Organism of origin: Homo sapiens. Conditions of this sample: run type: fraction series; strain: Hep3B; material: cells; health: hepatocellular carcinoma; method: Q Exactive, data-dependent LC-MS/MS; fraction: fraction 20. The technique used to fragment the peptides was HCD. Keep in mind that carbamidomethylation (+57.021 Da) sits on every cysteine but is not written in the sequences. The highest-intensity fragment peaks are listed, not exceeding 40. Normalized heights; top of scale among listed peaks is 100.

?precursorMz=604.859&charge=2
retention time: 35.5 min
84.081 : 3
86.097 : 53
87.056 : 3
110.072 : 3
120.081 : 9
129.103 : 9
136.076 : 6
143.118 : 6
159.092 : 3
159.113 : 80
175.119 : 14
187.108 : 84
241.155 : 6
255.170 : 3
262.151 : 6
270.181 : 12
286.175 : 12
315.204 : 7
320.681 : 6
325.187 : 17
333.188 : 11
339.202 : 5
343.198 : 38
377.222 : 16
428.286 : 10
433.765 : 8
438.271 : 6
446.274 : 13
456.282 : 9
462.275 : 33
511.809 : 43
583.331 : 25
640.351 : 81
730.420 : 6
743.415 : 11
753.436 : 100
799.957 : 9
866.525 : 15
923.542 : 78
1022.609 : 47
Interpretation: SVVGILGHLASR, near certain, 99%
Mods: none | Formula: C53H93N17O15 | Calculated mass: 1207.7037 Da | Bond coverage: 10 of 11 | Taxon: Homo sapiens | Order not fixed by the main ion series: S1-V2
Peak identities: y1 = 175.119, y2 = 262.151, y3 = 333.188, y4 = 446.274, y5 = 583.331, y6 = 640.351, y6++ = 320.681, y7 = 753.436, y7++ = 377.222, y8 = 866.525, y8++ = 433.765, y9 = 923.542, y9++ = 462.275, y10 = 1022.609, y10++ = 511.809, b2 = 187.108, b3 = 286.175, b4 = 343.198, b5 = 456.282, b4-H2O = 325.187, b5-H2O = 438.271, a2 = 159.113, a4 = 315.204, a5 = 428.286, int VGI = 270.181, immonium L/I = 86.097, immonium H = 110.072